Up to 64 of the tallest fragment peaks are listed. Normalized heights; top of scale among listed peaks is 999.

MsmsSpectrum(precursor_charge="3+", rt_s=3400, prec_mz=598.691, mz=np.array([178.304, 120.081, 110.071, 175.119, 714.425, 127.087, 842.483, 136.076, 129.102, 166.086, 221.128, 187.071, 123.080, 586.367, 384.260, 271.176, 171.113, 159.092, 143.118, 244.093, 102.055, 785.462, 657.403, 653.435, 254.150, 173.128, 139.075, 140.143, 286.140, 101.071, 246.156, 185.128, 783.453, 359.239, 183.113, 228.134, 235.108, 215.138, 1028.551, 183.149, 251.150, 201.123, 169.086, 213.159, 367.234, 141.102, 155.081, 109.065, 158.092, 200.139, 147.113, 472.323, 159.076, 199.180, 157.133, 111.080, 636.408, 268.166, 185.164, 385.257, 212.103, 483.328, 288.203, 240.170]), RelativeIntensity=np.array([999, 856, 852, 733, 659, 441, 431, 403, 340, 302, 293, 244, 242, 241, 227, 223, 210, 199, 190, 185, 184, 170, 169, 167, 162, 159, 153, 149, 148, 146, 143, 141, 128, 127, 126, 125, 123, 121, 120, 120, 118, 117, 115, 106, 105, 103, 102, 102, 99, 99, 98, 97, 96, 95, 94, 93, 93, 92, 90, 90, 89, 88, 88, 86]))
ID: VK(carb)LVIGLGEGAGANILAR
Confidence: likely, 80%
Other contenders: (carb)-VKLVIGLGEGAGANILAR (unlikely, 10%)
Peak annotations under the best match:
E immonium 102.055
b(2)-H2O^2+ 127.087
y(1)-NH3 158.092
y(1) 175.119
GLG internal 228.134
GEG internal 244.093
y(2) 246.156
b(2)-NH3 254.150
b(2) 271.176
y(3) 359.239
b(3)-NH3 367.234
b(3) 384.260
y(4) 472.323
b(4) 483.328
y(5) 586.367
b(6)-NH3 636.408
b(6) 653.435
y(6) 657.403
y(7) 714.425
y(8) 785.462
y(9) 842.483
y(11) 1028.551

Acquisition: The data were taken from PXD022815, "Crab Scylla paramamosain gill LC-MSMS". The analysed material came from Scylla paramamosain. Proteins were subjected to digestion with trypsin. Tandem mass spectra were obtained on Orbitrap Fusion Lumos by means of HCD fragmentation.